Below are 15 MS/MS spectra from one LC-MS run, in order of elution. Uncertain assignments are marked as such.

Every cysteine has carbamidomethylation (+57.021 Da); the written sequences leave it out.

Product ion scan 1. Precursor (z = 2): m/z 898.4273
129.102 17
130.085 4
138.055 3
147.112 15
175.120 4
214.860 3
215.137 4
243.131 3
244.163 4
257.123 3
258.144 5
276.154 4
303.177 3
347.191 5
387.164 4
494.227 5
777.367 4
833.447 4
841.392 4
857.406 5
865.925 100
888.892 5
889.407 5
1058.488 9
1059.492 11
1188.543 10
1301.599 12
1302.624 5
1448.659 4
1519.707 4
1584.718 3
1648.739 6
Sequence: IEEEEERTTALM[Oxidation]AEK isolated at M+1
ID confidence: near certain, 99%
Chemical formula: C73H123N19O31S; Cleavages seen: 7 of 14
Annotated peaks: precursor-CH4SO++ at 865.925; y1-H2O at 129.102; y1 at 147.112; b11 at 1301.599; b10 at 1188.543; b14 at 1648.739; precursor-NH3++ at 889.407; y3 at 347.191; y4 at 494.227; y2-H2O at 258.144; y1-NH3 at 130.085; y14++ at 841.392; y2 at 276.154; a2 at 215.137; b12 at 1448.659; b13 at 1519.707; b2 at 243.131

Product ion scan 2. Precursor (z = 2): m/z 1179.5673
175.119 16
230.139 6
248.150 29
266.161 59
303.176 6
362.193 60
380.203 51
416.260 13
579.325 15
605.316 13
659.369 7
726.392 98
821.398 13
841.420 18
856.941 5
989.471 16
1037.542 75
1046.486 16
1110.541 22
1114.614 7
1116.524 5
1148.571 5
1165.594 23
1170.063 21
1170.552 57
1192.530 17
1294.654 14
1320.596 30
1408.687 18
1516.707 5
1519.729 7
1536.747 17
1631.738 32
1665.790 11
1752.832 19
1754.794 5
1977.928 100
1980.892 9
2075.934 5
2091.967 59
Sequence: HKNPQSEQNEQPVDFYLQR isolated at M+1
ID confidence: near certain, 99%
Chemical formula: C102H153N31O34; Cleavages seen: 16 of 18
Annotated peaks: y16 at 1977.928; y5 at 726.392; y8 at 1037.542; b3-H2O at 362.193; y17 at 2091.967; b2 at 266.161; precursor-NH3++ at 1170.552; b3 at 380.203; b14 at 1631.738; b11 at 1320.596; b2-H2O at 248.150; y9 at 1165.594; y18++ at 1110.541; precursor-H2O++ at 1170.063; y14 at 1752.832; y11 at 1408.687; y6 at 841.420; b10 at 1192.530; y12 at 1536.747; y16++ at 989.471; y17++ at 1046.486; y1 at 175.119; y4 at 579.325; y10 at 1294.654; b5 at 605.316; y3 at 416.260; b7 at 821.398; y13 at 1665.790; y12-NH3 at 1519.729; y2 at 303.176; b13 at 1516.707; y9-NH3 at 1148.571

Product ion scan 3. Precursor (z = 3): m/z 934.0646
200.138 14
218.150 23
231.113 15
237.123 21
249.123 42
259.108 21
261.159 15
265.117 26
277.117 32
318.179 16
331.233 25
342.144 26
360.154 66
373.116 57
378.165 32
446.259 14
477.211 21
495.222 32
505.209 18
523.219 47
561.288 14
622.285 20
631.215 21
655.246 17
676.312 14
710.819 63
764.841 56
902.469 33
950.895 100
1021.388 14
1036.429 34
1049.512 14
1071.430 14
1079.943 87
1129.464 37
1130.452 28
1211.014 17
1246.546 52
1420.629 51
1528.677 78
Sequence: EFTYVSGNPCDPNAPKDDDDDDLAK isolated at M+2
ID confidence: near certain, 99%
Chemical formula: C117H172N30O48S; Cleavages seen: 13 of 24
Annotated peaks: y17++ at 950.895; y20++ at 1079.943; y14 at 1528.677; b3-H2O at 360.154; int PCD at 373.116; y14++ at 764.841; y11 at 1246.546; b4-H2O at 523.219; a2 at 249.123; y19++ at 1036.429; b2 at 277.117; b3 at 378.165; int TY at 265.117; y3 at 331.233; y2 at 218.150; int TY-CO at 237.123; b2-H2O at 259.108; b5-H2O at 622.285; y22++ at 1211.014; int PCDPNA at 655.246; y5 at 561.288; y20-NH3++ at 1071.430; y6 at 676.312; y2-H2O at 200.138; y9 at 1021.388; y4 at 446.259

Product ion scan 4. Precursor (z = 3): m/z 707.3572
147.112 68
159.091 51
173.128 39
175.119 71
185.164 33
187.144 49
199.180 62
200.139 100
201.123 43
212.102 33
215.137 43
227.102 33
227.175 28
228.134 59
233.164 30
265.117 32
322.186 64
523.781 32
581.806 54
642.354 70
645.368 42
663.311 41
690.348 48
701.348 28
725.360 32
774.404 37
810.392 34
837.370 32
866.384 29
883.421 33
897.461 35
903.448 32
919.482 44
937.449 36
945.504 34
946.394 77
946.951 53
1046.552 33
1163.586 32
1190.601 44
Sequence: NLTEDDLKSTVEESAALQR isolated at M+1
ID confidence: very likely, 90%
Chemical formula: C87H147N25O36; Cleavages seen: 6 of 18
Annotated peaks: a2 at 200.139; y1 at 175.119; b2 at 228.134; y11 at 1190.601; y6 at 645.368; y7 at 774.404; y17-H2O++ at 937.449; y8 at 903.448; precursor-NH3+++ at 701.348

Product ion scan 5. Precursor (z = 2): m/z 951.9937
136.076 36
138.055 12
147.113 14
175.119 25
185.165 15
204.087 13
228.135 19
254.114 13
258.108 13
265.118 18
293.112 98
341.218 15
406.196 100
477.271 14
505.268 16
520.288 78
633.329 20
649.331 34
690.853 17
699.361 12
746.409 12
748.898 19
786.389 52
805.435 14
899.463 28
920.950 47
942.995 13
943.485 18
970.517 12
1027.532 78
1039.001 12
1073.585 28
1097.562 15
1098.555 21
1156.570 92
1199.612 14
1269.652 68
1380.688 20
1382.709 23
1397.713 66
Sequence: YELVQIEGAIHEPTFR isolated at M+1
ID confidence: near certain, 99%
Chemical formula: C87H132N22O26; Cleavages seen: 12 of 15
Annotated peaks: b3 at 406.196; b2 at 293.112; y10 at 1156.570; y4 at 520.288; y9 at 1027.532; y11 at 1269.652; y12 at 1397.713; y6 at 786.389; imm. Y at 136.076; y5 at 649.331; y7 at 899.463; y1 at 175.119; b12 at 1382.709; y12-NH3 at 1380.688; b5 at 633.329; int VQ at 228.135; y13++ at 748.898; a2 at 265.118; y12-NH3++ at 690.853; b4 at 505.268; int LVQ at 341.218; a4 at 477.271; y14++ at 805.435; int EGA at 258.108; y8 at 970.517; y12++ at 699.361; b6 at 746.409

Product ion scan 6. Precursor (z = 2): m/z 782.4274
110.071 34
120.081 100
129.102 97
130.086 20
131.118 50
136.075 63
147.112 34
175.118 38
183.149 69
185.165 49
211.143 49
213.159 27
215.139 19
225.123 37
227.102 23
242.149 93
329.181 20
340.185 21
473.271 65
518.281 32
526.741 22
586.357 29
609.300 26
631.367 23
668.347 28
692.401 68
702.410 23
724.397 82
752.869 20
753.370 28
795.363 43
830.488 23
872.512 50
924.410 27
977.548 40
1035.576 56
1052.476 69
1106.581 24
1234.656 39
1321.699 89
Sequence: IQSAQYGLALLEEK isolated at M+1
ID confidence: near certain, 99%
Chemical formula: C70H115N17O23; Cleavages seen: 8 of 13
Annotated peaks: y1-H2O at 129.102; b2 at 242.149; y12 at 1321.699; imm. Y at 136.075; y9 at 1035.576; y8 at 872.512; y11 at 1234.656; b2-NH3 at 225.123; y1 at 147.112; y4 at 518.281; y6 at 702.410; y5 at 631.367; y1-NH3 at 130.086; b3 at 329.181

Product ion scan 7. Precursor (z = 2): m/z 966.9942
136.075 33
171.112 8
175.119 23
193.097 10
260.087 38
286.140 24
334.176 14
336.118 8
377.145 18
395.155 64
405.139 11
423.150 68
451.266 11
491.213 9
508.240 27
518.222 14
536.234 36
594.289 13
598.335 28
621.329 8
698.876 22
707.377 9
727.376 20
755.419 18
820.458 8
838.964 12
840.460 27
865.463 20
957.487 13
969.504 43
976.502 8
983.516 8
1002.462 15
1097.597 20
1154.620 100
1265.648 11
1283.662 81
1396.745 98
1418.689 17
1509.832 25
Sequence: SDGYILEGKELEFYLR isolated at M+1
ID confidence: near certain, 99%
Chemical formula: C89H134N20O28; Cleavages seen: 13 of 15
Annotated peaks: y9 at 1154.620; y11 at 1396.745; y10 at 1283.662; b4 at 423.150; a4 at 395.155; y7 at 969.504; b3 at 260.087; b5 at 536.234; imm. Y at 136.075; y4 at 598.335; a5 at 508.240; y6 at 840.460; y12 at 1509.832; y1 at 175.119; y11++ at 698.876; y5 at 727.376; y8 at 1097.597; y14++ at 865.463; y12++ at 755.419; b5-H2O at 518.222; int GYI at 334.176; precursor-H2O++ at 957.487; y3 at 451.266; y10-H2O at 1265.648; b4-H2O at 405.139; int DGY at 336.118

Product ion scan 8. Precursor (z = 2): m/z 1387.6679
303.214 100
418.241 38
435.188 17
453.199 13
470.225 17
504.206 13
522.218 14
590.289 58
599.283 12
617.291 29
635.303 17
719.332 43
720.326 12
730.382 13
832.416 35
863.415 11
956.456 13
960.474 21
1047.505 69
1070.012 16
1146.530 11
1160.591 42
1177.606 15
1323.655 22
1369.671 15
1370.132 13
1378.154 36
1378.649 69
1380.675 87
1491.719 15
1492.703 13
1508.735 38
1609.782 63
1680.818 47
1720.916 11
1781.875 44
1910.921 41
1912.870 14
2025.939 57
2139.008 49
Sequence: GTEFSILDETATQGYLSQIEGDDKR isolated at M+1
ID confidence: near certain, 99%
Chemical formula: C118H185N31O46; Cleavages seen: 19 of 24
Annotated peaks: y2 at 303.214; y12 at 1380.675; precursor-NH3++ at 1378.649; y9 at 1047.505; y14 at 1609.782; y5 at 590.289; y18 at 2025.939; y19 at 2139.008; y15 at 1680.818; y16 at 1781.875; y6 at 719.332; y10 at 1160.591; y17 at 1910.921; y3 at 418.241; y13 at 1508.735; precursor-H2O++ at 1378.154; y7 at 832.416; b6-H2O at 617.291; y11 at 1323.655; y8 at 960.474; b4 at 435.188; b6 at 635.303; y19++ at 1070.012; y13-NH3 at 1491.719; b5 at 522.218; b7-H2O at 730.382; b5-H2O at 504.206; b11-H2O at 1146.530; b8 at 863.415

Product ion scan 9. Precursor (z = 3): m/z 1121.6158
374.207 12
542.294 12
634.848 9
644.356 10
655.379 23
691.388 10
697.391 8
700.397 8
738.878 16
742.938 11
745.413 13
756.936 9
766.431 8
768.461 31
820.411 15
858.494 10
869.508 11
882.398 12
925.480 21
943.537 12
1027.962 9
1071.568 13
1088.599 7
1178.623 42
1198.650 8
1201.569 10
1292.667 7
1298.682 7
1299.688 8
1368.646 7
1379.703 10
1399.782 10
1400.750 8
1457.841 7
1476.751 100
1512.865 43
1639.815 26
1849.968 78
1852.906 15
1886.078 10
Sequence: KGENIIITSDKSIIPIYPSNPESVIFSMLR isolated at M+1
ID confidence: very likely, 90%
Chemical formula: C152H249N37O46S; Cleavages seen: 13 of 29
Annotated peaks: y13 at 1476.751; y16 at 1849.968; b14 at 1512.865; y10 at 1178.623; b7 at 768.461; y14 at 1639.815; b6 at 655.379; y16++ at 925.480; y13++ at 738.878; y14++ at 820.411; b10 at 1071.568; b5 at 542.294; b17++ at 943.537; int PIY at 374.207; b8 at 869.508; b13-H2O++ at 691.388; y12 at 1379.703; b13 at 1399.782; b17 at 1886.078; b12-H2O++ at 634.848; b14++ at 756.936; b13++ at 700.397; y6 at 766.431; y11 at 1292.667

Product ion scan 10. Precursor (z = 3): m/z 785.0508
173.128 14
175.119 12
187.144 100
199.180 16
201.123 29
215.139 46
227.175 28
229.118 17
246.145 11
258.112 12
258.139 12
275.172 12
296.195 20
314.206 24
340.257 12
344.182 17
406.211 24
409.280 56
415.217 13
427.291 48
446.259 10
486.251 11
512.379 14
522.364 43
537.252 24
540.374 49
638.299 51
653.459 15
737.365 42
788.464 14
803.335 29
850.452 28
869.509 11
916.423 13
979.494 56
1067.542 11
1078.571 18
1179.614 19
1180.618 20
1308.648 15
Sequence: TIEAADSDIQETVELVTMMQK isolated at M+1
ID confidence: near certain, 99%
Chemical formula: C98H166N24O38S2; Cleavages seen: 16 of 20
Annotated peaks: a2 at 187.144; y8 at 979.494; y5 at 638.299; b2 at 215.139; y6 at 737.365; int TV at 201.123; b8 at 803.335; y7 at 850.452; y4 at 537.252; int LVT at 314.206; y3 at 406.211; y10 M+1 at 1180.618; int LVT-H2O at 296.195; y10 at 1179.614; y9 at 1078.571; b3 at 344.182; int DI at 229.118; y11 at 1308.648; int TV-CO at 173.128; b9 at 916.423; b4 at 415.217; y2 at 275.172; b5 at 486.251

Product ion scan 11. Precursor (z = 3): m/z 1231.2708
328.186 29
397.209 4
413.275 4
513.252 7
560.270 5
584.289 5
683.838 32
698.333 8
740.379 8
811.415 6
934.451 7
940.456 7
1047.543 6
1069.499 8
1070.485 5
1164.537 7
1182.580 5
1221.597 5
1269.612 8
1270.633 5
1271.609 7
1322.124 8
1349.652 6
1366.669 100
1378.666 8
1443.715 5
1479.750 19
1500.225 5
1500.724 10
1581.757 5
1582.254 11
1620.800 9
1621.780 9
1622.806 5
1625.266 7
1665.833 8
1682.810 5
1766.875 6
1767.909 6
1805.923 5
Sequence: VLDLSYNELTTLEDTSETWLPSLEELNASHNR isolated at M+2
ID confidence: near certain, 99%
Chemical formula: C160H249N41O59; Cleavages seen: 20 of 31
Annotated peaks: y12 at 1366.669; y12++ at 683.838; b3 at 328.186; y13 at 1479.750; y27++ M+1 at 1582.254; y26++ M+1 at 1500.724; y9 at 1069.499; y13++ at 740.379; y14 at 1665.833; y6 at 698.333; y11 at 1269.612; y23++ at 1322.124; y24++ at 1378.666; y28++ at 1625.266; y22++ at 1271.609; b8 at 934.451; y4 at 513.252; y8 at 940.456; y20++ at 1164.537; y12-NH3 at 1349.652; y15 at 1766.875; y7 at 811.415; b9 at 1047.543; y5 at 584.289; y27++ at 1581.757; y26++ at 1500.225; y10 at 1182.580; y7-H2O++ at 397.209

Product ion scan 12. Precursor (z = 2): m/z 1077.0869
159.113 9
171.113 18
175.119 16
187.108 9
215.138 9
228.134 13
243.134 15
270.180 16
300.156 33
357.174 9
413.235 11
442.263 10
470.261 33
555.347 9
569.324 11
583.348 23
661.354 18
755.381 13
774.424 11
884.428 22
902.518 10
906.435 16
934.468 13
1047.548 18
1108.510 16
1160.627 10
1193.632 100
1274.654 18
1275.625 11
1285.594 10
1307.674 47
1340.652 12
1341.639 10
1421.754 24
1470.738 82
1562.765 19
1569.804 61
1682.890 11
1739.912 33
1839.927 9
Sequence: VAEIGIVYNPVIEQFFSAR isolated at M+1
ID confidence: very likely, 90%
Chemical formula: C101H154N24O28; Cleavages seen: 11 of 18
Annotated peaks: y10 at 1193.632; y12 at 1470.738; y13 at 1569.804; y11 at 1307.674; y15 at 1739.912; b5 at 470.261; b3 at 300.156; b6 at 583.348; y7 at 884.428; b2 at 171.113; y1 at 175.119; int GIV at 270.180; int EI at 243.134; y6 at 755.381; b4 at 413.235; y14 at 1682.890; a5 at 442.263; int EI-CO at 215.138; a6 at 555.347

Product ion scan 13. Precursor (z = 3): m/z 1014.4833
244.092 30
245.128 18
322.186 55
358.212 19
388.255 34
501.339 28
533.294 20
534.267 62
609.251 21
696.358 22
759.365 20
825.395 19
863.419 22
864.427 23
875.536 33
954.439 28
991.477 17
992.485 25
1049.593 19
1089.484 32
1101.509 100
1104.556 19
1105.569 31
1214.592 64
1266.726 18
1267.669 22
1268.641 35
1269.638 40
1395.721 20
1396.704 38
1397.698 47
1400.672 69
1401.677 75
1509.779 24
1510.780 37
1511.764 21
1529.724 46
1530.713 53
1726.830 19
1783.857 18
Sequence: SPFDIAGASENPDQN[Deamidated]TEDYLFQVILQK isolated at M+1
ID confidence: toss-up, 40%
Other contenders: SPFDIAGASENPDQ[Deamidated]NTEDYLFQVILQK isolated at M+1, long shot, 10%; SPFDIAGASENPDQNTEDYLFQVILQK isolated at M+2, long shot, 5%; another sequence or form, toss-up, 45%
A deamidated peptide is hard to tell from a heavier isotope of the unmodified one.
Annotated peaks (first sequence): y3 at 388.255; y7 at 875.536; b11 at 1089.484; y4 at 501.339; b8 at 759.365

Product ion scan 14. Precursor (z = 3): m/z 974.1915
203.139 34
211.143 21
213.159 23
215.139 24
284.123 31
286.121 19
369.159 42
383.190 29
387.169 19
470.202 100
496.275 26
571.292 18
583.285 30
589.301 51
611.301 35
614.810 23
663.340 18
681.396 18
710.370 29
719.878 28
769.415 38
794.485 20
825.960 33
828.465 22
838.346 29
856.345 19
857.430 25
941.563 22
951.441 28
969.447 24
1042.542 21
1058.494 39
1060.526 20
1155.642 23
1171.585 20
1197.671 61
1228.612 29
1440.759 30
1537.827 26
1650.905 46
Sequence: LVPADVLDVFKQDPIVLPAWDPMGTLA
ID confidence: very likely, 90%
Chemical formula: C137H214N30O38S; Cleavages seen: 9 of 26
Annotated peaks: int PAWD at 470.202; y6 at 589.301; b15 at 1650.905; y10 at 1058.494; b14++ at 769.415; int PADVLD at 611.301; y2 at 203.139; b15++ at 825.960; int PAD at 284.123; b13 at 1440.759; int VPAD at 383.190; b14 at 1537.827; b5 at 496.275; b2 at 213.159; y11 at 1171.585; int PMG at 286.121; int PMGT at 387.169; y6-H2O at 571.292

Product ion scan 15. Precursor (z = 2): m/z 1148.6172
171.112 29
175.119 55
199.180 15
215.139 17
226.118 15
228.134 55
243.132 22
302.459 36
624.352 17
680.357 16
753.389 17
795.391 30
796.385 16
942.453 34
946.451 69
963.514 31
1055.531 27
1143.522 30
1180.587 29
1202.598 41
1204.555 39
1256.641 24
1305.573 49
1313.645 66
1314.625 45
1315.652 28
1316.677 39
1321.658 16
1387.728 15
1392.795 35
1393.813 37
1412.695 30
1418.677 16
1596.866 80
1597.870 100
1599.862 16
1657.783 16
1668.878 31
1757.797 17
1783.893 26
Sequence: GLLNNDAPLALFLFDEYLQK isolated at M+2
ID confidence: likely, 80%
Other contenders: GLLNN[Deamidated]DAPLALFLFDEYLQK isolated at M+1, long shot, 5%; another sequence or form, long shot, 15%
A deamidated peptide is hard to tell from a heavier isotope of the unmodified one.
Annotated peaks (first sequence): y13 M+1 at 1597.870; y13 at 1596.866; y9 at 1202.598; y7 at 942.453; b8 at 795.391; b2 at 171.112; y8 at 1055.531; y5 at 680.357

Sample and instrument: The material is from Nasonia vitripennis. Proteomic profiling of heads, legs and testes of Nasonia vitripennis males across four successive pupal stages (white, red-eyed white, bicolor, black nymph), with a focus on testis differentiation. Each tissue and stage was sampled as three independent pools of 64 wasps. The proteins underwent trypsin digestion. Spectrometer: Q Exactive HF.